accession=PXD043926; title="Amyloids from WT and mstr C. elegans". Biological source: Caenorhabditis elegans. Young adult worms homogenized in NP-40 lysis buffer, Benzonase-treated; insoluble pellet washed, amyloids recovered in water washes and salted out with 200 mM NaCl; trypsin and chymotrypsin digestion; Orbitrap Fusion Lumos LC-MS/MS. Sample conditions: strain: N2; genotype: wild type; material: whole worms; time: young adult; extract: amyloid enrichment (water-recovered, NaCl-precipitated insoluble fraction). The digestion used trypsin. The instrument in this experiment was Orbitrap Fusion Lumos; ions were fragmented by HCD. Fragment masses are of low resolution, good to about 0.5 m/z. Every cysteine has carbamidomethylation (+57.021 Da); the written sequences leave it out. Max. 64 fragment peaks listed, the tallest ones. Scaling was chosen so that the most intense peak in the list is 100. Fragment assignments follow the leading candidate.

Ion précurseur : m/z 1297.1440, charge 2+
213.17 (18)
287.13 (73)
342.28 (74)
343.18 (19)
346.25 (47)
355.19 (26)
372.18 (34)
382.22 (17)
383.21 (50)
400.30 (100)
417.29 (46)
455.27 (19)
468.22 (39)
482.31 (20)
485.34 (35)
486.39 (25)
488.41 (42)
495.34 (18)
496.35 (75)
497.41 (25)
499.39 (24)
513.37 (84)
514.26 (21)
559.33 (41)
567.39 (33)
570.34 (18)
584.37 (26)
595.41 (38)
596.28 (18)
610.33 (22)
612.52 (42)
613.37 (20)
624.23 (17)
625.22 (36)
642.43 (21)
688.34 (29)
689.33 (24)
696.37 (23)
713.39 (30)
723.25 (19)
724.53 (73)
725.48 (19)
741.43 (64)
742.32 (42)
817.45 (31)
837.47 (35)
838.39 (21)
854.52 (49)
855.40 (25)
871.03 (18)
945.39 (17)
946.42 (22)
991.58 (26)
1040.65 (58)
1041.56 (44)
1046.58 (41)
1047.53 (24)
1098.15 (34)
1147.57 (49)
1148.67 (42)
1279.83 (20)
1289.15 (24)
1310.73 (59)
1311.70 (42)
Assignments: 287.13: b3 | 346.25: y3 | 382.22: b4-H2O | 383.21: b4-NH3 | 400.30: b4 | 417.29: y4 | 485.34: a5 | 488.41: y5 | 495.34: b5-H2O | 496.35: b5-NH3 | 497.41: b5-NH3 M+1 | 513.37: b5 | 514.26: b5 M+1 | 559.33: y6 | 584.37: a6 | 595.41: b6-NH3 | 596.28: b6-NH3 M+1 | 612.52: b6 | 613.37: b6 M+1 | 688.34: y7 | 713.39: a7 or y13++ | 741.43: b7 | 817.45: y8 | 837.47: b8-NH3 | 838.39: b8-NH3 M+1 | 854.52: b8 | 855.40: b8 M+1 | 991.58: y17++ | 1040.65: b9 | 1041.56: b9 M+1 | 1046.58: y10 | 1047.53: y10 M+1 | 1147.57: y11 | 1148.67: y11 M+1 | 1310.73: y12 | 1311.70: y12 M+1
Peptide matches:
1. GNDLLVEIWQDYTTQEEAAAKAK: 0.99
Chemical formula: C114H177N29O40; Monoisotopic mass: 2592.2708 Da; Precursor mass error: +1.0 ppm; Protein: Myosin-4 (unc-54, P02566); Location: 614-636; Measured neutral mass: 2592.273 Da